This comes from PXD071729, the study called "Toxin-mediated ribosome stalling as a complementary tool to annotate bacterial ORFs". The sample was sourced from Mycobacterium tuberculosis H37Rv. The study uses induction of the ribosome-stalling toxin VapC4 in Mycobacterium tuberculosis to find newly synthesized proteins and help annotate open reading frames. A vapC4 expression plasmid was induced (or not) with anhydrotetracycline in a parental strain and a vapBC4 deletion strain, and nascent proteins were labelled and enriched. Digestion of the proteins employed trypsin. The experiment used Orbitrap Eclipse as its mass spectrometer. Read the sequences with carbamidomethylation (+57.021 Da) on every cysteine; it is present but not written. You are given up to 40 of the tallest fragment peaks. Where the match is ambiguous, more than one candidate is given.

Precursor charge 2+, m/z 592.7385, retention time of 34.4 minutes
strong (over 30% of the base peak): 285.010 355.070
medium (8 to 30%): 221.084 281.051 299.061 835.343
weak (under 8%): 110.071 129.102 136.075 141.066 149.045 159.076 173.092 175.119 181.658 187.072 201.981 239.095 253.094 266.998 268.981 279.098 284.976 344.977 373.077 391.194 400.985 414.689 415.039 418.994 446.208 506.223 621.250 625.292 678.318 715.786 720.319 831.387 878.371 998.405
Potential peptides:
1) GEYDVDDTDR - confident
Molecular formula: C47H69N13O23
Matched intensity: 17%
Bonds covered: 7 of 9
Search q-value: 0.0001
From protein: Peptide synthetase MbtE (Peptide synthase) (mbtE, I6Y0L1)
Protein's organism: Mycobacterium tuberculosis
Precursor neutral mass: 1183.462 Da
Stretches of unproven order: G1-E2, T8-D9
Ion assignments: 835.343 [y7]; 136.075 [imm Y]; 621.250 [y5]; 720.319 [y6]; 175.119 [y1]; 998.405 [y8]; 159.076 [a2]; 187.072 [b2]; 506.223 [y4]; 391.194 [y3]